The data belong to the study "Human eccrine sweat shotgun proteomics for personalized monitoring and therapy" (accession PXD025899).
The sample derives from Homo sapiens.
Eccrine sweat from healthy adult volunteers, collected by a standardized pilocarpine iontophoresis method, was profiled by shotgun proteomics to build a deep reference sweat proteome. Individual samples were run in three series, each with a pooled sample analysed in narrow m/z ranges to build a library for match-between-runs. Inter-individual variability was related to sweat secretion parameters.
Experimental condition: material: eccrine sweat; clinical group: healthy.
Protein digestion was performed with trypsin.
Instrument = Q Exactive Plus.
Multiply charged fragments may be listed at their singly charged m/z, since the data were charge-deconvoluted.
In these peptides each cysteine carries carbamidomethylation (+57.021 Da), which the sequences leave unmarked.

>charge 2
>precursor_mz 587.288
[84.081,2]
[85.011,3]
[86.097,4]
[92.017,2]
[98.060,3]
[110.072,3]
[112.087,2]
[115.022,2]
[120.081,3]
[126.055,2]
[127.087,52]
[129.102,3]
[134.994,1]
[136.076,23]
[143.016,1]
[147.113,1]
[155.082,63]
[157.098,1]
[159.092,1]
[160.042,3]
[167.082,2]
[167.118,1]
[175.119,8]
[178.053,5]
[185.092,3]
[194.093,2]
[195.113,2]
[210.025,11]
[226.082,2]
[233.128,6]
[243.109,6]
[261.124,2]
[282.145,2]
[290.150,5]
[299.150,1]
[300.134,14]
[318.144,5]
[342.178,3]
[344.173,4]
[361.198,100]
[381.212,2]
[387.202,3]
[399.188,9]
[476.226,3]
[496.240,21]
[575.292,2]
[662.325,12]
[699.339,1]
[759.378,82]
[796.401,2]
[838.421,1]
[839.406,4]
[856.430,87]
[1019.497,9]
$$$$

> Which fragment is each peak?
175.119 [y(1)]; 361.198 [y(2)]; 476.226 [y(3)]; 575.292 [y(4)]; 662.325 [y(5)]; 759.378 [y(6)]; 856.430 [y(7)]; 1019.497 [y(8)]; 155.082 [b(2)]; 318.144 [b(3)]; 344.173 [y(2)-17]; 838.421 [y(7)-18]; 839.406 [y(7)-17]; 300.134 [b(3)-18]; 127.087 [a(2)]; 290.150 [a(3)]; 157.098 [internal PS-28]; 167.082 [internal PS-18]; 167.118 [internal PP-28]; 185.092 [internal PS]; 195.113 [internal PP]; 233.128 [internal PY-28]; 261.124 [internal PY]; 282.145 [internal PPS]; 381.212 [internal PPSV]; 399.188 [internal PSVD]; 496.240 [internal PPSVD]; 112.087 [imm(R-17)]; 136.076 [imm(Y)]; 159.092 [imm(W)]

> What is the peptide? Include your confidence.
GPYPPSVDWR, probability 99%

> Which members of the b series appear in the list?
b2 and b3.